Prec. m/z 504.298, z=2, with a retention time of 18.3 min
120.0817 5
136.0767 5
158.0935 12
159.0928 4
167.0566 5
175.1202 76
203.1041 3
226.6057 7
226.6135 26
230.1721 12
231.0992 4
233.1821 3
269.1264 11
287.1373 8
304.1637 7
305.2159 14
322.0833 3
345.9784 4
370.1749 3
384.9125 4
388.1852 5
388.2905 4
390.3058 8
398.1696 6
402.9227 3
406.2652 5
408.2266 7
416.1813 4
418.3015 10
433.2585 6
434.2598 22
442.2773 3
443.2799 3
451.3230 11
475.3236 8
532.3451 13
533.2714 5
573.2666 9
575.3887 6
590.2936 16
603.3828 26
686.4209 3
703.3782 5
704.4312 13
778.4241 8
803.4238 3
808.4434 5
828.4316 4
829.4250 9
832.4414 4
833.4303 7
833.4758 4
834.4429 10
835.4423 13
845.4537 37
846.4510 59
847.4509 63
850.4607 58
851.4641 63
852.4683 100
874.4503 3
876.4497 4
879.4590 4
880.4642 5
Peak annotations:
175.1202: y1
304.1637: y2
533.2714: y5
590.2936: y6
418.3015: b1
475.3236: b2
532.3451: b3
603.3828: b4
704.4312: b5
833.4758: b6
158.0935: y1-NH3
287.1373: y2-NH3
388.1852: y3-NH3
573.2666: y6-NH3
686.4209: b5-H2O
390.3058: a1
575.3887: a4
305.2159: tag ion
Ranking:
1. [TMTpro]-IGGATER - confident
Modified residues: a TMTpro tag on the N-terminus
Calculated monoisotopic mass: 1006.5732 Da
Matched intensity: 28%
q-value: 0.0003
Protein match: Fumarate hydratase, mitochondrial (Fh, P97807)
Residues: 78-84
Measured neutral mass: 1006.581 Da
Residues the ladder does not order: none

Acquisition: Material from Mus musculus was analysed. Recorded for this sample: run type: fraction series; material: neocortex; fraction: basic pH fraction 54. Cleaved with trypsin. Note that the data were acquired on Orbitrap Exploris 480 with HCD fragmentation.